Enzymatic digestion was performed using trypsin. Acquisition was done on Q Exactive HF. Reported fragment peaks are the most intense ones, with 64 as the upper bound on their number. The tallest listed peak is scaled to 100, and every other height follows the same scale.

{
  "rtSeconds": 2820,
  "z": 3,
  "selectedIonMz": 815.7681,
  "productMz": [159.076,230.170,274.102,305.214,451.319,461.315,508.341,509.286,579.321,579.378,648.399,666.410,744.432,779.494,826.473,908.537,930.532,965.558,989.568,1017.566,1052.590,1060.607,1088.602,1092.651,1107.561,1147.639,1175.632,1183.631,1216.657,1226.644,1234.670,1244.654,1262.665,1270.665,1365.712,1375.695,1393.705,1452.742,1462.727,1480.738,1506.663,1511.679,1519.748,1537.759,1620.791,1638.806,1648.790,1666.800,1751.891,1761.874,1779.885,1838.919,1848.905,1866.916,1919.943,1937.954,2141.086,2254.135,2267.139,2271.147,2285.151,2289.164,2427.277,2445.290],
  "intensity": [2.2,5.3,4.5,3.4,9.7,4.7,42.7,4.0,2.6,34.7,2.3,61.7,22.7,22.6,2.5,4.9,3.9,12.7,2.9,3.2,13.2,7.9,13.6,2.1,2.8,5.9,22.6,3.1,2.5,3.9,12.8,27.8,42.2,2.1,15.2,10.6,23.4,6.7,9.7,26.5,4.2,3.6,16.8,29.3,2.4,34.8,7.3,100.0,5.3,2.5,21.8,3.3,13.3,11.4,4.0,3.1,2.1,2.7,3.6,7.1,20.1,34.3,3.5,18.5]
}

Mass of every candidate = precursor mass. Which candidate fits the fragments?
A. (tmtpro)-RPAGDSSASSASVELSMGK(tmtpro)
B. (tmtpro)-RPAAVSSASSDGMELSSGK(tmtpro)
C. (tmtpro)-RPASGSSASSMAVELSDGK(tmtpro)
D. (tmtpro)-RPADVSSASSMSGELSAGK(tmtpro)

Option D.

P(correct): 0.99
Fragment assignments: {"1666.800": "b14", "666.410": "y4", "508.341": "y2", "1262.665": "b10", "1638.806": "a14", "579.378": "y3", "1537.759": "b13", "1244.654": "b10-18", "1480.738": "b12", "1393.705": "b11", "744.432": "b4", "779.494": "y5", "1175.632": "b9", "1779.885": "b15", "2445.290": "precursor", "1519.748": "b13-18", "1365.712": "a11", "1088.602": "b8", "1848.905": "b16-18", "1052.590": "y8", "1234.670": "a10", "965.558": "y7", "1866.916": "b16", "1375.695": "b11-18", "1462.727": "b12-18", "451.319": "y1", "1060.607": "a8", "1648.790": "b14-18", "1452.742": "a12", "1147.639": "a9", "1751.891": "a15", "908.537": "y6", "461.315": "b1", "274.102": "SGE internal", "1919.943": "b17-18", "509.286": "b7^2", "930.532": "b6", "305.214": "cleaved tag", "1838.919": "a16", "1017.566": "b7", "1937.954": "b17", "1183.631": "y9", "989.568": "a7", "579.321": "b9-18^2", "826.473": "b5-17", "1761.874": "b15-18", "648.399": "y4-18", "159.076": "SA internal", "1270.665": "y10"}